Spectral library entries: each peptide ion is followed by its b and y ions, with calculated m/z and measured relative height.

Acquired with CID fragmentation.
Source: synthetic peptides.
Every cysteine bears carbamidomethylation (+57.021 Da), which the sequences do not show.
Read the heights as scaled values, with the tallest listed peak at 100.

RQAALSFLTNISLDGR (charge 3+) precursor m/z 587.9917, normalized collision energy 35
175.119 2 y1
214.124 1 b4 2+
232.140 4 y2
270.666 2 b5 2+
274.145 1 y5 2+
285.167 2 b2
314.182 1 b6 2+
347.167 16 y3
356.204 2 b3
387.709 9 y7 2+
387.716 9 b7 2+
427.241 4 b4
438.233 8 y8 2+
444.259 17 b8 2+
460.251 32 y4
494.775 28 y9 2+
494.782 28 b9 2+
540.325 7 b5
547.283 70 y5
551.804 21 b10 2+
568.309 3 y10 2+
608.346 100 b11 2+
611.825 3 y11 2+
627.357 4 b6
651.862 15 b12 2+
660.367 20 y6
668.367 5 y12 2+
703.886 5 y13 2+
708.404 21 b13 2+
739.404 4 y14 2+
765.917 21 b14 2+
774.410 26 y7
774.426 26 b7
794.428 5 b15 2+
803.433 3 y15 2+
875.458 11 y8
887.510 8 b8
988.542 7 y9
988.557 7 b9
1102.600 4 b10

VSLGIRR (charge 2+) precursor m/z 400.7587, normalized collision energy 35
175.119 52 y1
187.108 17 b2
251.166 10 y4 2+
307.708 56 y5 2+
331.220 9 y2
351.224 100 y6 2+
357.213 4 b4
444.304 6 y3
470.297 2 b5
501.326 30 y4
614.410 14 y5
626.398 47 b6
701.442 33 y6

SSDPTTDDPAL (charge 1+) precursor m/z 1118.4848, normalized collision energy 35
387.151 1 b4
415.219 15 y4
488.199 2 b5
530.246 45 y5
589.246 9 b6
631.293 8 y6
704.273 18 b7
732.341 2 y7
819.300 100 b8
829.394 65 y8
916.353 5 b9
944.421 21 y9
987.390 52 b10
1031.453 1 y10

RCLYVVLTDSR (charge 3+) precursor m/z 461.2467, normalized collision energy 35
159.073 1 b2 2+
175.119 8 y1
189.093 1 y3 2+
239.616 2 y4 2+
262.151 12 y2
296.158 21 y5 2+
297.147 7 b4 2+
317.139 1 b2
345.693 18 y6 2+
346.681 18 b5 2+
377.178 31 y3
395.227 14 y7 2+
396.215 53 b6 2+
430.223 9 b3
452.757 100 b7 2+
476.759 1 y8 2+
478.226 88 y4
503.281 69 b8 2+
533.301 2 y9 2+
560.795 5 b9 2+
591.310 48 y5
593.286 30 b4
604.311 4 b10 2+
613.316 2 y10 2+
690.378 11 y6
692.355 58 b5
789.446 1 y7
791.423 32 b6
904.507 1 b7
952.510 1 y8
1005.555 1 b8

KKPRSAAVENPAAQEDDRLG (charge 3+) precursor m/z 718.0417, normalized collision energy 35
257.197 3 b2
288.143 1 y5 2+
299.195 1 b5 2+
334.714 1 b6 2+
345.224 13 y3
352.664 1 y6 2+
354.250 2 b3
370.232 3 b7 2+
416.693 2 y7 2+
419.767 6 b8 2+
452.212 1 y8 2+
460.251 36 y4
484.288 13 b9 2+
510.351 3 b4
536.257 62 y10 2+
541.309 43 b10 2+
575.278 27 y5
589.836 25 b11 2+
593.278 14 y11 2+
597.383 3 b5
625.354 66 b12 2+
657.800 3 y12 2+
660.873 65 b13 2+
668.420 3 b6
704.321 37 y6
707.334 15 y13 2+
724.902 20 b14 2+
739.457 4 b7
742.852 1 y14 2+
778.371 1 y15 2+
821.887 2 y16 2+
832.380 57 y7
838.526 33 b8
846.937 51 b16 2+
899.938 1 y17 2+
903.417 88 y8
904.450 57 b17 2+
948.464 100 y18 2+
967.568 21 b9
974.454 26 y9
982.501 12 b18 2+
1012.511 26 y19 2+
1039.043 1 b19 2+
1071.506 55 y10
1081.611 45 b10
1178.664 1 b11
1185.549 10 y11
1249.701 2 b12
1314.592 3 y12
1320.738 3 b13
1413.661 1 y13
1484.698 1 y14
1555.735 1 y15
1642.767 1 y16
1692.866 1 b16

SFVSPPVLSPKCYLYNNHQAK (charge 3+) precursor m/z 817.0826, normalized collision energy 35
235.108 2 b2
242.137 1 y4 2+
334.176 4 b3
346.208 1 y3
356.180 1 y6 2+
421.208 6 b4
483.267 1 y4
494.254 2 y8 2+
518.261 1 b5
570.327 1 b11 2+
597.310 1 y5
615.314 1 b6
650.342 1 b12 2+
655.801 1 y10 2+
711.353 2 y6
714.382 1 b7
719.848 1 y11 2+
768.375 3 y12 2+
788.416 2 b14 2+
827.466 1 b8
868.433 4 y14 2+
869.947 2 b15 2+
874.417 2 y7
914.498 2 b9
917.967 1 y15 2+
926.969 1 b16 2+
966.493 15 y16 2+
983.990 1 b17 2+
987.501 2 y8
1011.551 1 b10
1015.020 100 y17 2+
1052.520 1 b18 2+
1139.646 1 b11
1150.564 1 y9
1181.604 1 y20 2+
1310.595 1 y10
1438.690 1 y11
1535.742 1 y12
1575.824 1 b14
1735.858 1 y14